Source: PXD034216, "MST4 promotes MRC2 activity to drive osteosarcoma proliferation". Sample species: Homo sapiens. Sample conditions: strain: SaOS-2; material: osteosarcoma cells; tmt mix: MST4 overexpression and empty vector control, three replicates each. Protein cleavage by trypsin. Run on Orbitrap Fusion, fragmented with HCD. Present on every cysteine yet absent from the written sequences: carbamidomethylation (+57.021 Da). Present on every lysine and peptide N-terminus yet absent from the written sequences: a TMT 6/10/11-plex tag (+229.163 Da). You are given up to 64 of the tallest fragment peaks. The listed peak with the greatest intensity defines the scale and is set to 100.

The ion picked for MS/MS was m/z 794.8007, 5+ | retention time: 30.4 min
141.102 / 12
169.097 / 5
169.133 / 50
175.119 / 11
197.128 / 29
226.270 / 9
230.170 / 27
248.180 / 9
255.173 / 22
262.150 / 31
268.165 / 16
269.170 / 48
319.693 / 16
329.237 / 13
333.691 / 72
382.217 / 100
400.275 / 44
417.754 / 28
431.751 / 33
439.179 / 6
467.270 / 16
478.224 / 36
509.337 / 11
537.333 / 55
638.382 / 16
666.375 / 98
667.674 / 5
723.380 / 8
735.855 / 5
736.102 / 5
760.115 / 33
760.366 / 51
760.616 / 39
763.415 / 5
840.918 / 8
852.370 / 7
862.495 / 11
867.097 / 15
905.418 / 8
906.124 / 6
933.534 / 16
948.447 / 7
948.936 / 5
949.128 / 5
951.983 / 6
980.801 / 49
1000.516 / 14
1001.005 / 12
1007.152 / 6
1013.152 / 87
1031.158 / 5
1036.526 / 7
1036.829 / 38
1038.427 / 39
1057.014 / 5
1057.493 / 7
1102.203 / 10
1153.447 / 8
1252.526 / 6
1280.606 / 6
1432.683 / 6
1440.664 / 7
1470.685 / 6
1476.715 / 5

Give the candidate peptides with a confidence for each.
VAHEPVAPPEDKESESEAKVDGETASDSESR (99%)

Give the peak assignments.
y1 at 175.12; y2 at 262.15; y4 at 478.22; y8 at 852.37; y10 at 1038.43; y11 at 1153.45; y12 at 1252.53; y14++ at 840.92; y20+++ at 867.10; y22+++ at 948.45; y23++ at 1470.69; y23+++ at 980.80; y24+++ at 1013.15; y25+++ at 1036.83; y27+++ at 1102.20; b1 at 329.24; b2 at 400.28; b3 at 537.33; b3++ at 269.17; b4 at 666.38; b4++ at 333.69; b5++ at 382.22; b6 at 862.50; b6++ at 431.75; b7 at 933.53; b7++ at 467.27; a3 at 509.34; a4 at 638.38; int(AP-CO) at 141.10; int(AP) at 169.10; int(PV-CO) at 169.13; int(PV) at 197.13; int(PVA) at 268.17; int(PPED) at 439.18; cleaved tag at 230.17